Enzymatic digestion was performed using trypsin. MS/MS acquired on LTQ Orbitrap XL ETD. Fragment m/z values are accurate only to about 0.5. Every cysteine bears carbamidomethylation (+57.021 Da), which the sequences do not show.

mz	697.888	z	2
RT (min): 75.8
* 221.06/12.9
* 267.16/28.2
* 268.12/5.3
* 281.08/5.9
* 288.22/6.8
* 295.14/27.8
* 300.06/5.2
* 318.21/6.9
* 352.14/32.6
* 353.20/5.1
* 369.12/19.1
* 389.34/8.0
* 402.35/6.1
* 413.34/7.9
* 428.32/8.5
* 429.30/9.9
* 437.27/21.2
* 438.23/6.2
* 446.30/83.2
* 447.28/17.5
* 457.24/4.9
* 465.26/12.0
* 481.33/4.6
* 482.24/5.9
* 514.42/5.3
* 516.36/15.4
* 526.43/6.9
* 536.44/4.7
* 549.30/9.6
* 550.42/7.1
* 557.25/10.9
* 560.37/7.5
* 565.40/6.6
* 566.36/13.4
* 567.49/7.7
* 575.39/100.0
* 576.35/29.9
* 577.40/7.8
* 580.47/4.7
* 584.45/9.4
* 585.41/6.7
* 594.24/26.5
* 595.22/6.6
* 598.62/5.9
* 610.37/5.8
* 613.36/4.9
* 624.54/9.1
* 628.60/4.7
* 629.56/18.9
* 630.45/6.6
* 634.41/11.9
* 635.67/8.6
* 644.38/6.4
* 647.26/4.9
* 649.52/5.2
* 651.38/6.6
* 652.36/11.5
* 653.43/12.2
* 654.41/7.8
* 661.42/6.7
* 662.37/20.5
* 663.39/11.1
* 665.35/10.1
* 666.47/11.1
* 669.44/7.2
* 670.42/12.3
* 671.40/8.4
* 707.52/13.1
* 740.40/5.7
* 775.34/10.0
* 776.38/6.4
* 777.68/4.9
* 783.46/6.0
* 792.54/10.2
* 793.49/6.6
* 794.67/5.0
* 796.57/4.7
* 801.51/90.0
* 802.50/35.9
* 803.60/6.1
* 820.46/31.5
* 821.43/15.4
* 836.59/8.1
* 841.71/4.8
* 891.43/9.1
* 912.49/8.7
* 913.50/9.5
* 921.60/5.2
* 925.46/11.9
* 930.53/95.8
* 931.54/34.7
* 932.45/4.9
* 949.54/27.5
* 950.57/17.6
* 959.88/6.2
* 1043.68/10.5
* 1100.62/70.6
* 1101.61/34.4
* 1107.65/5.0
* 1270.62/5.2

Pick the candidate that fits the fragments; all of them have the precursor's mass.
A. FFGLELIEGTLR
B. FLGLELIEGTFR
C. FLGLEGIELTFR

Candidate A, FFGLELIEGTLR. Number of matched b and y ions: 18 for A, 4 for B and 7 for C.

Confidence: 99%
Fragment matches:
267.16  a2
288.22  y2
295.14  b2
352.14  b3
353.20  b3 isotope
389.34  y3
428.32  y4-H2O
429.30  y4-NH3
437.27  a4
446.30  y4
465.26  b4
557.25  y5-H2O
566.36  a5
575.39  y5
594.24  b5
595.22  b5 isotope
624.54  y11++
670.42  y6-H2O
707.52  b6
783.46  y7-H2O
801.51  y7
802.50  y7 isotope
820.46  b7
821.43  b7 isotope
912.49  y8-H2O
913.50  y8-NH3
930.53  y8
931.54  y8 isotope
949.54  b8
950.57  b8 isotope
1043.68  y9
1100.62  y10
1101.61  y10 isotope
1107.65  b10